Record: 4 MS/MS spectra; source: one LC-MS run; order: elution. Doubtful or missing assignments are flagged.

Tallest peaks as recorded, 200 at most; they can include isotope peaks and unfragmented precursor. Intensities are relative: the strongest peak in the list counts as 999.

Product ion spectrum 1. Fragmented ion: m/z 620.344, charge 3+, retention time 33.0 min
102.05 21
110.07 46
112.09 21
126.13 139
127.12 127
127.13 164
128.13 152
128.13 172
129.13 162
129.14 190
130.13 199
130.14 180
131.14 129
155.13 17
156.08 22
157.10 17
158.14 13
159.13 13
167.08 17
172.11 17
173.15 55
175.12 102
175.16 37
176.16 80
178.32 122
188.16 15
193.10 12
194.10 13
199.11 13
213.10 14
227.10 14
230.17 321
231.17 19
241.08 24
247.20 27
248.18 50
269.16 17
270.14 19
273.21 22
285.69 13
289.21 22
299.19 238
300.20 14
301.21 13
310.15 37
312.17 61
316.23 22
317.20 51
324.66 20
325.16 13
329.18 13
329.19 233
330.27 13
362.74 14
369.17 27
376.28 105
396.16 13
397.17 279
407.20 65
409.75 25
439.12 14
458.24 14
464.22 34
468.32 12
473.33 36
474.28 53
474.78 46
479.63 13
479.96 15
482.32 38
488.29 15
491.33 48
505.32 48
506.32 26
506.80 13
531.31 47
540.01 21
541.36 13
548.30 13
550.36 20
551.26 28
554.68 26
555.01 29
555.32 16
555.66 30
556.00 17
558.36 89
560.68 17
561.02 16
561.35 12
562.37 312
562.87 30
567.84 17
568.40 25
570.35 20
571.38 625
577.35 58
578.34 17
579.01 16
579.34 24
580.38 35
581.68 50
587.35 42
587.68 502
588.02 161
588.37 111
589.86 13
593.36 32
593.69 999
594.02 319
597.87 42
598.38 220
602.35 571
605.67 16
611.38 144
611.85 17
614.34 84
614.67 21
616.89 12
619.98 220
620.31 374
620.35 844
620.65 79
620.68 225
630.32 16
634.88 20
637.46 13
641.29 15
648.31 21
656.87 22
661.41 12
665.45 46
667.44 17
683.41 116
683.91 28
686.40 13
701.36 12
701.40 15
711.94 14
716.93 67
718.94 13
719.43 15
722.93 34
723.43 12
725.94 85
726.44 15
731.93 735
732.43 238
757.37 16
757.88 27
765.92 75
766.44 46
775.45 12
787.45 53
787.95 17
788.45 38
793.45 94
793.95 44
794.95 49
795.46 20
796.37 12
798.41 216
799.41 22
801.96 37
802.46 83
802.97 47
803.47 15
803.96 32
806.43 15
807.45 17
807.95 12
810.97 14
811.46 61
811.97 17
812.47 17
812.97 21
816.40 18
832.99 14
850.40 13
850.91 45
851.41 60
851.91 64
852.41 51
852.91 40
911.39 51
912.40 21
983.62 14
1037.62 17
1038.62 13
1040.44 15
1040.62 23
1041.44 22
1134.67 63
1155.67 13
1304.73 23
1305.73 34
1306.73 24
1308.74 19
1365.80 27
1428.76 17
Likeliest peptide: (tmt)-S(ph)PPLK(tmt)PATAEPGR
Est. probability: 99%
Close rivals: -
PTMs: a TMT 6/10/11-plex tag on the N-terminus, phosphorylation on S1 and a TMT 6/10/11-plex tag on K5
Theoretical neutral mass: 1858.0119 Da
Explained intensity: 44%
Cleavages seen: 10 of 12
Protein match: Cardiac-enriched FHL2-interacting protein (CEFIP, D3Z1D3)
Protein positions: 252-264
Protein's organism: Mus musculus
Peak identities: 175.12 (y1 +R) | 329.19 (y3 +PG) | 458.24 (y4 +E) | 630.32 (y6 +TA) | 701.36 (y7 +A) | 798.41 (y8 +P) | 1155.67 (y9 +K(tmt)) | 578.34 (y9++) | 634.88 (y10++ +L) | 1365.80 (y11 +P) | 683.41 (y11++) | 731.93 (y12++ +P) | 488.29 (y12+++) | 397.17 (b1 +(tmt)-S(ph)) | 531.31 (b5++) | 701.40 (b9++) | 765.92 (b10++ +E) | 312.17 (y3-NH3) | 722.93 (y12-H2O++) | 482.32 (b5-H3PO4++) | 616.89 (b8-H3PO4++) | 656.87 (b8-H2O++) | 716.93 (b10-H3PO4++) | 369.17 (a1) | 587.68 (prec-H3PO4+++) | 614.34 (prec-H2O+++) | 620.35 (prec+++) | 270.14 (PAT internal) | 568.40 (PLK(tmt) internal) | 665.45 (PPLK(tmt) internal) | 102.05 (imm(E)) | 112.09 (imm(R-NH3)) | 230.17 (whole tag) | 126.13 (reporter ion) | 127.12 (reporter ion) | 127.13 (reporter ion) | 128.13 (reporter ion) | 128.13 (reporter ion) | 129.13 (reporter ion) | 129.14 (reporter ion) | 130.13 (reporter ion) | 130.14 (reporter ion) | 131.14 (reporter ion) | 231.17 (whole tag isotope) | 588.02 (prec-H3PO4+++ isotope) | 614.67 (prec-H2O+++ isotope) | 620.68 (prec+++ isotope) | 683.91 (y11++ isotope) | 723.43 (y12-H2O++ isotope) | 732.43 (y12++ isotope) | 799.41 (y8 isotope)

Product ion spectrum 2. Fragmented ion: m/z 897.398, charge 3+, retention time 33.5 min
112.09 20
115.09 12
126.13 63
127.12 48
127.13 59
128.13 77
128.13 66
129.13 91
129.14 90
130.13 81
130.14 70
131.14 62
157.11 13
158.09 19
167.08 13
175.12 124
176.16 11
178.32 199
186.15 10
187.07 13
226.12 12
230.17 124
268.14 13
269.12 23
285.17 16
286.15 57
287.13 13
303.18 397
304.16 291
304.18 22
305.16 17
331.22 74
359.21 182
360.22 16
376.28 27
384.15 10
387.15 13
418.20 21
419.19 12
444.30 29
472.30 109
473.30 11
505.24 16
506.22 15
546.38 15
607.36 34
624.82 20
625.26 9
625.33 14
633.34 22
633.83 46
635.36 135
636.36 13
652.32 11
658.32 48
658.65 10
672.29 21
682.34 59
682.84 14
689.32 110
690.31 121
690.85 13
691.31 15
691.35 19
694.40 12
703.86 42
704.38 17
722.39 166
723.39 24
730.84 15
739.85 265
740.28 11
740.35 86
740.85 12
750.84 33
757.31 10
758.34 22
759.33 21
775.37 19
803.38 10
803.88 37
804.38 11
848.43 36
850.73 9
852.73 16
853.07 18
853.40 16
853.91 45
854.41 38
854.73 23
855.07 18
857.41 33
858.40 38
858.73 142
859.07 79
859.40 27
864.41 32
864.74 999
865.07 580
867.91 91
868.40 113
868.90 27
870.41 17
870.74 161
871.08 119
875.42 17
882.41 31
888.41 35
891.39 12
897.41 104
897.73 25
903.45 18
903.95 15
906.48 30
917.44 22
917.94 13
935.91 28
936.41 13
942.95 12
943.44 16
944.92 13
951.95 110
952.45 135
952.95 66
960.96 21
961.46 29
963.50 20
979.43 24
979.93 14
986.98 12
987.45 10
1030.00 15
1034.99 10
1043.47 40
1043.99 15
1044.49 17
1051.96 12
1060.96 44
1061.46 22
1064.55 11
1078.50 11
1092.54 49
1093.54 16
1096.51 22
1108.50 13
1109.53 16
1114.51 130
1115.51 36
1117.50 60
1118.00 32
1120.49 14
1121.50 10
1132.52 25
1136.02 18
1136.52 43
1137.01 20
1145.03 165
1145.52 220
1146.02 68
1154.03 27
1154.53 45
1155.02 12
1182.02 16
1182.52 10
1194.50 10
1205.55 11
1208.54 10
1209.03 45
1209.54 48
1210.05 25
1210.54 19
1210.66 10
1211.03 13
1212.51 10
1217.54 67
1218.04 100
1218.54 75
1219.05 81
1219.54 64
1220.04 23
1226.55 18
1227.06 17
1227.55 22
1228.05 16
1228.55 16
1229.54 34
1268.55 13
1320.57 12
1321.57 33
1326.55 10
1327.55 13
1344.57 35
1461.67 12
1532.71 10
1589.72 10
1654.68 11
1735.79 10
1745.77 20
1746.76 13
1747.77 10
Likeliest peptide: (tmt)-ELYSPSGERDDAGQVSPS(ph)SDQ(deam)R
Est. probability: 90%
Close rivals: -
PTMs: a TMT 6/10/11-plex tag on the N-terminus, phosphorylation on S18 and deamidation on Q21
Theoretical neutral mass: 2689.1708 Da
Explained intensity: 63%
Cleavages seen: 19 of 21
Protein match: Synemin (Synm, Q70IV5)
Protein positions: 1072-1093
Protein's organism: Mus musculus
Peak identities: 175.12 (y1 +R) | 304.16 (y2 +Q(deam)) | 419.19 (y3 +D) | 506.22 (y4 +S) | 359.21 (b1 +(tmt)-E) | 472.30 (b2 +L) | 635.36 (b3 +Y) | 722.39 (b4 +S) | 906.48 (b6 +PS) | 963.50 (b7 +G) | 1092.54 (b8 +E) | 624.82 (b9++ +R) | 682.34 (b10++ +D) | 739.85 (b11++ +D) | 775.37 (b12++ +A) | 803.88 (b13++ +G) | 867.91 (b14++ +Q) | 917.44 (b15++ +V) | 960.96 (b16++ +S) | 157.11 (y1-H2O) | 158.09 (y1-NH3) | 286.15 (y2-H2O) | 287.13 (y2-NH3) | 672.29 (y6-H3PO4) | 759.33 (y7-H3PO4) | 858.40 (y8-H3PO4) | 1043.47 (y10-H3PO4) | 1114.51 (y11-H3PO4) | 1229.54 (y12-H3PO4) | 1344.57 (y13-H3PO4) | 750.84 (y14-H3PO4++) | 935.91 (y18-H3PO4++) | 979.43 (y19-H3PO4++) | 1060.96 (y20-H3PO4++) | 1117.50 (y21-H3PO4++) | 704.38 (b4-H2O) | 1461.67 (b11-NH3) | 730.84 (b11-H2O++) | 1532.71 (b12-NH3) | 1589.72 (b13-NH3) | 951.95 (b16-H2O++) | 1043.99 (b18-H3PO4++) | 1145.03 (b20-H3PO4++) | 331.22 (a1) | 444.30 (a2) | 607.36 (a3) | 694.40 (a4) | 1064.55 (a8) | 864.74 (prec-H3PO4+++) | 891.39 (prec-H2O+++) | 187.07 (GE internal) | 112.09 (imm(R-NH3)) | 230.17 (whole tag) | 126.13 (reporter ion) | 127.12 (reporter ion) | 127.13 (reporter ion) | 128.13 (reporter ion) | 128.13 (reporter ion) | 129.13 (reporter ion) | 129.14 (reporter ion) | 130.13 (reporter ion) | 130.14 (reporter ion) | 131.14 (reporter ion) | 305.16 (y2 isotope) | 360.22 (b1 isotope) | 473.30 (b2 isotope) | 625.33 (b9++ isotope) | 636.36 (b3 isotope) | 682.84 (b10++ isotope) | 723.39 (b4 isotope) | 740.35 (b11++ isotope) | 740.85 (b11++ 2nd isotope) | 804.38 (b13++ isotope) | 859.40 (y8-H3PO4 isotope) | 865.07 (prec-H3PO4+++ isotope) | 868.40 (b14++ isotope) | 868.90 (b14++ 2nd isotope) | 917.94 (b15++ isotope) | 936.41 (y18-H3PO4++ isotope) | 952.45 (b16-H2O++ isotope) | 952.95 (b16-H2O++ 2nd isotope) | 961.46 (b16++ isotope) | 979.93 (y19-H3PO4++ isotope) | 1044.49 (b18-H3PO4++ isotope) | 1061.46 (y20-H3PO4++ isotope) | 1093.54 (b8 isotope) | 1115.51 (y11-H3PO4 isotope) | 1118.00 (y21-H3PO4++ isotope) | 1145.52 (b20-H3PO4++ isotope) | 1146.02 (b20-H3PO4++ 2nd isotope)

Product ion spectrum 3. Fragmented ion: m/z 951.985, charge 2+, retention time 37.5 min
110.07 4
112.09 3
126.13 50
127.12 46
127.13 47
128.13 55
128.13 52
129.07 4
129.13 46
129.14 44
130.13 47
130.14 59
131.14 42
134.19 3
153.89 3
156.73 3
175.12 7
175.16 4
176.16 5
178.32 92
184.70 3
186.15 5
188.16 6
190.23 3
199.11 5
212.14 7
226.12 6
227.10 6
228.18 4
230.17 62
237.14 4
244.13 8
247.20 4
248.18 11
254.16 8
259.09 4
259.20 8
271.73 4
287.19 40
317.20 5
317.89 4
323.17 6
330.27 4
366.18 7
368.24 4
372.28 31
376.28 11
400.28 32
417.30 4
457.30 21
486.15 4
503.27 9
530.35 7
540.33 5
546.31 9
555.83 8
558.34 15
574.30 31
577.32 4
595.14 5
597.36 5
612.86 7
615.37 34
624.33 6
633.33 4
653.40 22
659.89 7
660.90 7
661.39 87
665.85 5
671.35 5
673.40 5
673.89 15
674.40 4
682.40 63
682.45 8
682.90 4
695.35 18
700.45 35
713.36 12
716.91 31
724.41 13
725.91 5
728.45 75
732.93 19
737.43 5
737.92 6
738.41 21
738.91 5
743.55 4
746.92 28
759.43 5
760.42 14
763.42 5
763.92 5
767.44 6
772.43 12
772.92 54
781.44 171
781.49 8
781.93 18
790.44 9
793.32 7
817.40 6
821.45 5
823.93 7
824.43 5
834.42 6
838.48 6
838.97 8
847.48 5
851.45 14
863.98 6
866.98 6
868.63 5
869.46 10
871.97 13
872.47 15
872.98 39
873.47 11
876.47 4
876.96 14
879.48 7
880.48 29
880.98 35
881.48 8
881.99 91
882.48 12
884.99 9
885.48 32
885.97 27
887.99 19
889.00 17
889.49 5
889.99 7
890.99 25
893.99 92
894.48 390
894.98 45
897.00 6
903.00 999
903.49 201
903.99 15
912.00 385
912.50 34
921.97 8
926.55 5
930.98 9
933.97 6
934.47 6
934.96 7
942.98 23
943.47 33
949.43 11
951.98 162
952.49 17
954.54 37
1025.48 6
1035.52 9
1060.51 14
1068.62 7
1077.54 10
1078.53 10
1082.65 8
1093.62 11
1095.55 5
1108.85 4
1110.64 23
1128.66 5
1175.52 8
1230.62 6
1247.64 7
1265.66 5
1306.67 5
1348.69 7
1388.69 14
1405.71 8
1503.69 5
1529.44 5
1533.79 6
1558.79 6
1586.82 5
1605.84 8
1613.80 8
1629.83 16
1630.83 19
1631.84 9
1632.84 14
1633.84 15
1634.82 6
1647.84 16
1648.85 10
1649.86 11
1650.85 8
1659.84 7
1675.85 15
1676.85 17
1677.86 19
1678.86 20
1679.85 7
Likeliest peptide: (tmt)-GLGTGLPERPRES(ph)PQ
Est. probability: 99%
Close rivals: -
PTMs: a TMT 6/10/11-plex tag on the N-terminus and phosphorylation on S13
Theoretical neutral mass: 1901.9563 Da
Explained intensity: 55%
Cleavages seen: 11 of 14
Protein match: Junctophilin-2 (Jph2, Q9ET78)
Protein positions: 450-464
Protein's organism: Mus musculus
Peak identities: 244.13 (y2 +PQ) | 793.32 (y6) | 949.43 (y7 +R) | 1175.52 (y9 +PE) | 1503.69 (y13) | 287.19 (b1 +(tmt)-G) | 400.28 (b2 +L) | 457.30 (b3 +G) | 558.34 (b4 +T) | 615.37 (b5 +G) | 728.45 (b6 +L) | 954.54 (b8 +PE) | 1110.64 (b9 +R) | 555.83 (b9++) | 682.40 (b11++ +PR) | 746.92 (b12++ +E) | 1659.84 (b13 +S(ph)) | 129.07 (y1-H2O) | 226.12 (y2-H2O) | 227.10 (y2-NH3) | 695.35 (y6-H3PO4) | 851.45 (y7-H3PO4) | 1077.54 (y9-H3PO4) | 1247.64 (y11-H3PO4) | 624.33 (y11-H3PO4++) | 1348.69 (y12-H3PO4) | 1405.71 (y13-H3PO4) | 540.33 (b4-H2O) | 597.36 (b5-H2O) | 1093.62 (b9-NH3) | 673.40 (b11-H2O++) | 673.89 (b11-NH3++) | 737.92 (b12-H2O++) | 738.41 (b12-NH3++) | 781.44 (b13-H3PO4++) | 259.20 (a1) | 372.28 (a2) | 530.35 (a4) | 700.45 (a6) | 926.55 (a8) | 1082.65 (a9) | 1631.84 (a13) | 903.00 (prec-H3PO4++) | 942.98 (prec-H2O++) | 943.47 (prec-NH3++) | 951.98 (prec++) | 254.16 (RP internal) | 112.09 (imm(R-NH3)) | 230.17 (whole tag) | 126.13 (reporter ion) | 127.12 (reporter ion) | 127.13 (reporter ion) | 128.13 (reporter ion) | 128.13 (reporter ion) | 129.13 (reporter ion) | 129.14 (reporter ion) | 130.13 (reporter ion) | 130.14 (reporter ion) | 131.14 (reporter ion) | 682.90 (b11++ isotope) | 738.91 (b12-NH3++ isotope) | 781.93 (b13-H3PO4++ isotope) | 903.49 (prec-H3PO4++ isotope) | 903.99 (prec-H3PO4++ 2nd isotope) | 952.49 (prec++ isotope) | 1632.84 (a13 isotope) | 1633.84 (a13 2nd isotope)

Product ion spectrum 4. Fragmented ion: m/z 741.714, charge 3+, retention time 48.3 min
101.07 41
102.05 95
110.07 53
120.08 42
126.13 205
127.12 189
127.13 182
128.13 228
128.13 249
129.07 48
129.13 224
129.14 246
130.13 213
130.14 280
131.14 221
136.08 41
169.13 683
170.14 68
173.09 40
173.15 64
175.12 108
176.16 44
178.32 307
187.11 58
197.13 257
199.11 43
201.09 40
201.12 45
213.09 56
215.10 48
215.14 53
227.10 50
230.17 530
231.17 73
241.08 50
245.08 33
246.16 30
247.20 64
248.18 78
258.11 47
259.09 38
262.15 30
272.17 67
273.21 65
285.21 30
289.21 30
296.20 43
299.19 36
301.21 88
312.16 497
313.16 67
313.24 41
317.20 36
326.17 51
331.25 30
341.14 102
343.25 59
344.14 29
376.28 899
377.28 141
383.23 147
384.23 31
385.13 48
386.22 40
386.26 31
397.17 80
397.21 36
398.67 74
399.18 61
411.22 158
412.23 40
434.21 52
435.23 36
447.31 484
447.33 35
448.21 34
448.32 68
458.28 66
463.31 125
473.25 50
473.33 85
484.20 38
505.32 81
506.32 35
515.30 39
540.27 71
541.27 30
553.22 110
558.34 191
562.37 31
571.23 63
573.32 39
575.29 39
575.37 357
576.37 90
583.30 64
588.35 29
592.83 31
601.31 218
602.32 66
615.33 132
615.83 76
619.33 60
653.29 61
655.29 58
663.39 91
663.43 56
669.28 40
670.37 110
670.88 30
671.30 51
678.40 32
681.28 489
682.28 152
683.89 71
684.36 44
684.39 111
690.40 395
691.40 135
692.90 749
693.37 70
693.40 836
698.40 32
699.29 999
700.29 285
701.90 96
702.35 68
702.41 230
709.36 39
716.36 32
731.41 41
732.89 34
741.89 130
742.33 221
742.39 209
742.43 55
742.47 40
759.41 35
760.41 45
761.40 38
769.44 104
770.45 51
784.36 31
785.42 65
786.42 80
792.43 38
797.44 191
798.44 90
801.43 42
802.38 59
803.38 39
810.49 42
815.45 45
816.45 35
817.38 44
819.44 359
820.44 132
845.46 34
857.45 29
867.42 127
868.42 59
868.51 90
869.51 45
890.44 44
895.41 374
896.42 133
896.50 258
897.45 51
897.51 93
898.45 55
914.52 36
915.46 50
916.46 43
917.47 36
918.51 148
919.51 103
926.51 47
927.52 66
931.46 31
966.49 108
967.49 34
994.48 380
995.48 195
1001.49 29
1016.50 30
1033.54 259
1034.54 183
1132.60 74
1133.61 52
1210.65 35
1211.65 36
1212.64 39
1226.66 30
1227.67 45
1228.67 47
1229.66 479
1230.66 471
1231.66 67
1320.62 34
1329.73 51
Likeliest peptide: (tmt)-S(ph)SSQPVVPVDVEDQAK(tmt)
Est. probability: 50%
Close rivals: (tmt)-SS(ph)SQPVVPVDVEDQAK(tmt), probability 45%
These differ only in where the modification sits.
Protein match: Pre-B-cell leukemia transcription factor-interacting protein 1 (Pbxip1, Q3TVI8)
Protein positions: 164-179
Protein's organism: Mus musculus
Peak identities for the first candidate: 376.28 (y1 +K(tmt)) | 447.31 (y2 +A) | 575.37 (y3 +Q) | 690.40 (y4 +D) | 819.44 (y5 +E) | 918.51 (y6 +V) | 1033.54 (y7 +D) | 1132.60 (y8 +V) | 1229.66 (y9 +P) | 615.33 (y9++) | 397.17 (b1 +(tmt)-S(ph)) | 484.20 (b2 +S) | 571.23 (b3 +S) | 699.29 (b4 +Q) | 895.41 (b6 +PV) | 994.48 (b7 +V) | 558.34 (y3-NH3) | 801.43 (y5-H2O) | 1016.50 (y7-NH3) | 1211.65 (y9-H2O) | 386.22 (b2-H3PO4) | 473.25 (b3-H3PO4) | 553.22 (b3-H2O) | 601.31 (b4-H3PO4) | 681.28 (b4-H2O) | 797.44 (b6-H3PO4) | 896.50 (b7-H3PO4) | 671.30 (a4) | 867.42 (a6) | 966.49 (a7) | 169.13 (PV-CO internal) | 187.11 (VD-CO internal) | 197.13 (PV internal) | 215.10 (VD internal) | 245.08 (ED internal) | 296.20 (PVV internal) | 312.16 (PVD internal) | 344.14 (DVE internal) | 411.22 (VPVD internal) | 540.27 (PVDVE internal) | 655.29 (PVDVED internal) | 101.07 (imm(Q)) | 102.05 (imm(E)) | 230.17 (whole tag) | 126.13 (reporter ion) | 127.12 (reporter ion) | 127.13 (reporter ion) | 128.13 (reporter ion) | 128.13 (reporter ion) | 129.13 (reporter ion) | 129.14 (reporter ion) | 130.13 (reporter ion) | 130.14 (reporter ion) | 131.14 (reporter ion) | 170.14 (PV-CO internal isotope) | 231.17 (whole tag isotope) | 313.16 (PVD internal isotope) | 377.28 (y1 isotope) | 412.23 (VPVD internal isotope) | 448.32 (y2 isotope) | 541.27 (PVDVE internal isotope) | 576.37 (y3 isotope) | 602.32 (b4-H3PO4 isotope) | 615.83 (y9++ isotope) | 682.28 (b4-H2O isotope) | 691.40 (y4 isotope) | 700.29 (b4 isotope) | 798.44 (b6-H3PO4 isotope) | 820.44 (y5 isotope) | 868.42 (a6 isotope) | 896.42 (b6 isotope) | 897.51 (b7-H3PO4 isotope) | 919.51 (y6 isotope) | 967.49 (a7 isotope) | 995.48 (b7 isotope) | 1034.54 (y7 isotope) | 1133.61 (y8 isotope) | 1212.64 (y9-H2O isotope) | 1230.66 (y9 isotope) | 1231.66 (y9 2nd isotope)

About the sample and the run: Taxonomy: Mus musculus. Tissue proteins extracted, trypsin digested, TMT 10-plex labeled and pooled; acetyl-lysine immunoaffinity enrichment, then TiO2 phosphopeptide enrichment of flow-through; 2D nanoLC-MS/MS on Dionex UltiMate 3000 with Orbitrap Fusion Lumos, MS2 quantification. The digest was prepared with trypsin. The experiment used Orbitrap Fusion Lumos as its mass spectrometer.